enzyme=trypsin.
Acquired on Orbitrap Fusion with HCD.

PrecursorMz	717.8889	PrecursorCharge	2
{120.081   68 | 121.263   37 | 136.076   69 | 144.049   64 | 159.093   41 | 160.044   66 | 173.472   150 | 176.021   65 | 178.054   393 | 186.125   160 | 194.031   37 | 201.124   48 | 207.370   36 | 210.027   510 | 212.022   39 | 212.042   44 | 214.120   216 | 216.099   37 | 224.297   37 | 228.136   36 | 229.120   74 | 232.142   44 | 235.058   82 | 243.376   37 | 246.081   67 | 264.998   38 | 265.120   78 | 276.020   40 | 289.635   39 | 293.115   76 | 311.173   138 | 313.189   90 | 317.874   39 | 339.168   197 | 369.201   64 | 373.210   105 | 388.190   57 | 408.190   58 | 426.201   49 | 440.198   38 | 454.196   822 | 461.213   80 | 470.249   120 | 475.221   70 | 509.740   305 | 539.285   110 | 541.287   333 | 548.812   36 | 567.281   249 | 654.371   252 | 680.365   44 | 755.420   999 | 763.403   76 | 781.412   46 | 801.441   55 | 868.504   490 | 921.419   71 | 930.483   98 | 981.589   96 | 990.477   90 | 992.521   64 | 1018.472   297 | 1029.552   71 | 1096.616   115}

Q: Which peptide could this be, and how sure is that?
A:
1) (pyro)-QNIDLITIATHGR (prob. 0.99)

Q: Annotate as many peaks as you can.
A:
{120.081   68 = n/a | 121.263   37 = n/a | 136.076   69 = n/a | 144.049   64 = n/a | 159.093   41 = n/a | 160.044   66 = n/a | 173.472   150 = n/a | 176.021   65 = n/a | 178.054   393 = n/a | 186.125   160 = n/a | 194.031   37 = n/a | 201.124   48 = internal ID-CO | 207.370   36 = n/a | 210.027   510 = n/a | 212.022   39 = n/a | 212.042   44 = n/a | 214.120   216 = n/a | 216.099   37 = n/a | 224.297   37 = n/a | 228.136   36 = internal NI | 229.120   74 = internal ID | 232.142   44 = y(2) | 235.058   82 = n/a | 243.376   37 = n/a | 246.081   67 = n/a | 264.998   38 = n/a | 265.120   78 = n/a | 276.020   40 = n/a | 289.635   39 = n/a | 293.115   76 = n/a | 311.173   138 = a(3) | 313.189   90 = n/a | 317.874   39 = n/a | 339.168   197 = b(3) | 369.201   64 = y(3) | 373.210   105 = n/a | 388.190   57 = n/a | 408.190   58 = n/a | 426.201   49 = a(4) | 440.198   38 = n/a | 454.196   822 = b(4) | 461.213   80 = n/a | 470.249   120 = y(4) | 475.221   70 = n/a | 509.740   305 = n/a | 539.285   110 = a(5) | 541.287   333 = y(5) | 548.812   36 = y(10)++ | 567.281   249 = b(5) | 654.371   252 = y(6) | 680.365   44 = b(6) | 755.420   999 = y(7) | 763.403   76 = b(7)-H2O | 781.412   46 = b(7) | 801.441   55 = n/a | 868.504   490 = y(8) | 921.419   71 = n/a | 930.483   98 = n/a | 981.589   96 = y(9) | 990.477   90 = n/a | 992.521   64 = n/a | 1018.472   297 = n/a | 1029.552   71 = n/a | 1096.616   115 = y(10)}

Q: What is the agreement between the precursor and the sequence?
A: theoretical_mz=717.8886; error=+0.4 ppm.